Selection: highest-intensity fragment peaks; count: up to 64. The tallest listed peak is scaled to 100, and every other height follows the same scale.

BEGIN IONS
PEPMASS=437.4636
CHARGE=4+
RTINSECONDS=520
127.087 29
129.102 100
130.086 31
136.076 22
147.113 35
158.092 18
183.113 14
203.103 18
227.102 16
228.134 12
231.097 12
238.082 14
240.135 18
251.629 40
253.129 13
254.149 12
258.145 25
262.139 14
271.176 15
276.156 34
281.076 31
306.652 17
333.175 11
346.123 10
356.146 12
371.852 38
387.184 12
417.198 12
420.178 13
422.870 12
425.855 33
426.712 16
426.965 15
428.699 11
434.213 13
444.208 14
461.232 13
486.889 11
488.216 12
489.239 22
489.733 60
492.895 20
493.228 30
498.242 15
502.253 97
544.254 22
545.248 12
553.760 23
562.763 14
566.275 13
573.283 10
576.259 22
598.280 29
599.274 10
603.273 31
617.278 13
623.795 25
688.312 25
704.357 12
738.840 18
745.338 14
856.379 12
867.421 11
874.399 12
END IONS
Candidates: {"[Carbamyl]-VKTEDEKEKDPEEK": "probable, 90%"}
Modified residues: carbamylation on the N-terminus; Elemental formula: C72H119N19O31; Monoisotopic mass: 1745.8319 Da; Error: -3.8 ppm; From protein: Histone deacetylase 1 (HDAC1, Q13547); Location: 443-456; Order not shown by the fragments: V1-K2, K7-K9
Matched peaks:
127.087  b2-H2O 2+
129.102  y1-H2O
130.086  y1-NH3
147.113  y1
203.103  y3 2+
227.102  int(PE)
231.097  int(TE)
251.629  y4 2+
254.149  b2-NH3
258.145  y2-H2O
271.176  b2
276.156  y2
346.123  int(TED)
356.146  int(PEE)
387.184  y3-H2O
492.895  y12 3+
493.228  b8-NH3 2+
502.253  y4
566.275  y9 2+
598.280  b5-H2O
599.274  b5-NH3
617.278  y5
623.795  y10 2+
688.312  y11 2+
738.840  y12 2+
745.338  b6

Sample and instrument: Material from Homo sapiens was analysed. The proteins were cleaved with trypsin. Ion dissociation was performed by HCD.